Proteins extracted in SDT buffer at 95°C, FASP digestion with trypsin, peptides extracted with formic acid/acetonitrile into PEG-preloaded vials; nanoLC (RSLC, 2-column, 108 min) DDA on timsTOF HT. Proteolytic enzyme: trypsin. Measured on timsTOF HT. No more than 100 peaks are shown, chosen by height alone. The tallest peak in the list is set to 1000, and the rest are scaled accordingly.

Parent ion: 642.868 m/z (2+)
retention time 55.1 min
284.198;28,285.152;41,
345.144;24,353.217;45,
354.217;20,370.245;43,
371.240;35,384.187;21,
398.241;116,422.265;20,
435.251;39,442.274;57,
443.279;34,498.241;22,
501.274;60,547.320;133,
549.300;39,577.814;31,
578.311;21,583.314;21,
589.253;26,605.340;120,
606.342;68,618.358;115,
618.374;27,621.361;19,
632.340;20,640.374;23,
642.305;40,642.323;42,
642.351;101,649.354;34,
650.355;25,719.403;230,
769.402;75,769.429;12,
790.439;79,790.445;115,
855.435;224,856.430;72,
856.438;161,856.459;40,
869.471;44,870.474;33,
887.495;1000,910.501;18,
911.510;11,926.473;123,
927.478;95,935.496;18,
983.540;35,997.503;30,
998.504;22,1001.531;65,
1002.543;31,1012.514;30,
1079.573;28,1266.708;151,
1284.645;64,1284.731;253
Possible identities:
  LGLNPATAGTTIR - confident
Mods: none
Molecular formula: C55H97N17O18
Matched intensity: 50%
Backbone bonds with an ion: 6 of 12
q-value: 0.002
Neutral mass: 1283.721 Da
Specificity: one end was not made by the enzyme
Residues the ladder does not order: L1-L3, G9-R13
Peak assignments:
  284.198 b3
  370.245 a4
  371.240 y3-18
  384.187 internal NPAT
  398.241 b4
  501.274 y10^2
  547.320 y5
  549.300 b6-17
  577.814 y12-17^2
  578.311 y12-17^2 iso1
  618.358 y6
  719.403 y7
  790.439 y8
  887.495 y9
  1001.531 y10
  1002.543 y10 iso1
  1284.731 prec